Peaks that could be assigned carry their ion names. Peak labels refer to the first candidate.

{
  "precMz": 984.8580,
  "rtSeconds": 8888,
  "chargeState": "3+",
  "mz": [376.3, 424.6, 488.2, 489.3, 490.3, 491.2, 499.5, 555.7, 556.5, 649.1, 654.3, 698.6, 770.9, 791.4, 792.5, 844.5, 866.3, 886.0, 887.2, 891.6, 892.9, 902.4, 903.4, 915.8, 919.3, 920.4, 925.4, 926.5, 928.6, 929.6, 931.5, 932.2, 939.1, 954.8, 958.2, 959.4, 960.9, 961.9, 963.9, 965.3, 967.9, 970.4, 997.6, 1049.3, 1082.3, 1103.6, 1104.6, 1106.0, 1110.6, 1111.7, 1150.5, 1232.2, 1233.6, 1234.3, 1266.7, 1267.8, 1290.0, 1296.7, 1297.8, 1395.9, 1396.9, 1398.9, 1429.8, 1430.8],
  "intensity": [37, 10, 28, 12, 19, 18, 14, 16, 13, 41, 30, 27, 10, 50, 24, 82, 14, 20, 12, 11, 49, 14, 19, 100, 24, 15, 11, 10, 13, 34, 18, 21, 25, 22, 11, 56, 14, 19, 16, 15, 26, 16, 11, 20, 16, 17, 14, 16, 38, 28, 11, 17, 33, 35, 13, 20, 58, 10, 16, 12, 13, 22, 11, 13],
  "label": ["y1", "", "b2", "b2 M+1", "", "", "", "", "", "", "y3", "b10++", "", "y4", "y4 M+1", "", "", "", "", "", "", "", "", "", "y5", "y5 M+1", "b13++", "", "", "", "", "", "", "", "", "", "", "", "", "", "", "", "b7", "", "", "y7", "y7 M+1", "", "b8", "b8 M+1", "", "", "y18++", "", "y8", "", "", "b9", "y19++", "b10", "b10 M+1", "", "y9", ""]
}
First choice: [+229.1629]-EEPPTTLLWVQYYLAQHYDK[+229.1629]
P(correct): 99%
Modified residues: a TMT 6/10/11-plex tag on the N-terminus and a TMT 6/10/11-plex tag on K20; Chemical formula: C134[13C]8H208N28[15N]2O38; Error: +1.6 ppm; Explained intensity: 32%; Bond coverage: 13 of 19; Taxon: Homo sapiens

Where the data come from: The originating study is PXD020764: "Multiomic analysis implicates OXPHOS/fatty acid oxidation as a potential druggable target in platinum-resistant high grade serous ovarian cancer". Species of origin: Homo sapiens. Sample conditions: material: cells; health: high grade serous ovarian cancer; extract: acetyl-lysine peptide enrichment (acetylome); multiplexed conditions: cell line pairs (platinum-sensitive and resistant), carboplatin 8 h, 24 h or vehicle, plus bridge channel. Digestion protease: trypsin. Instrument used: Orbitrap Fusion. Fragmentation used: CID. Fragment masses are of low resolution, good to about 0.5 m/z.